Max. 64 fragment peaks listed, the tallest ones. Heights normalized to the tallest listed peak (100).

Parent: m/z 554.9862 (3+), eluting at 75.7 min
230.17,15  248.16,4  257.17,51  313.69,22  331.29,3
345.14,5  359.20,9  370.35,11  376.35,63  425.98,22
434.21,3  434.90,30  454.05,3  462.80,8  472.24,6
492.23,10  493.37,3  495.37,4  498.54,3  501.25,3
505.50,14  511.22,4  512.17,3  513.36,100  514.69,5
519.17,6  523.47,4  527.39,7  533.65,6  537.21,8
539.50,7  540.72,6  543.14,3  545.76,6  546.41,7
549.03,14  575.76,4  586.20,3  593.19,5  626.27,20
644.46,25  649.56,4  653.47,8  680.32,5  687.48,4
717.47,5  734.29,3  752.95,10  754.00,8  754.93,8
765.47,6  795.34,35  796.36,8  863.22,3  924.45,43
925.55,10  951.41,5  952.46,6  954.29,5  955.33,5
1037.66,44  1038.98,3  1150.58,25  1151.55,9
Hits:
1. [TMT6plex]-YVTSDELLHK[TMT6plex] - secure, 99%
PTMs: a TMT 6/10/11-plex tag on the N-terminus and a TMT 6/10/11-plex tag on K10
Formula: C70[13C]8H125N15[15N]2O22
Monoisotopic mass: 1661.9394 Da
Precursor error: -1.6 ppm
Share of listed intensity explained: 72%
Protein: Prickle-like protein 2 (Prickle2, Q80Y24)
Position in protein: 804-813
Measured neutral mass: 1661.937 Da
Stretches of unproven order: Y1-S4
Ions assigned:
376.35,y1
513.36,y2
257.17,y2 2+
626.27,y3
313.69,y3 2+
370.35,y4 2+
434.90,y5 2+
680.32,b4
795.34,b5
924.45,b6
462.80,b6 2+
1037.66,b7
1150.58,b8
575.76,b8 2+
644.46,b9 2+
359.20,y1-NH3
495.37,y2-H2O
425.98,y5-H2O 2+
492.23,b2 or y6 2+
549.03,precursor-H2O 3+
796.36,b5 M+1
925.55,b6 M+1
1151.55,b8 M+1

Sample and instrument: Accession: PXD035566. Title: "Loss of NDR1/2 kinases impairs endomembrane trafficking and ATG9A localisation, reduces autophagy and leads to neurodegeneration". The sample derives from Mus musculus. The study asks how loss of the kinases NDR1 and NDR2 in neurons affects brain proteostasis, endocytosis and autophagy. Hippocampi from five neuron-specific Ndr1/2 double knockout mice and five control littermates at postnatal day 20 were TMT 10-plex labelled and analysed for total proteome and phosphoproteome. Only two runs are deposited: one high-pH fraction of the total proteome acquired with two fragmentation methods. The sample: strain: C57BL/6J background; material: hippocampus; time: postnatal day 20; extract: total proteome (phospho-enrichment flow-through), high-pH reversed-phase fraction; tmt mix: 5 control and 5 Ndr1/2 double knockout hippocampi; fraction: high-pH fraction 4. Proteins were digested with trypsin. Mass spectrometer: Orbitrap Eclipse. Fragmentation method: CID. MS2 resolution: low (0.5 m/z tolerance).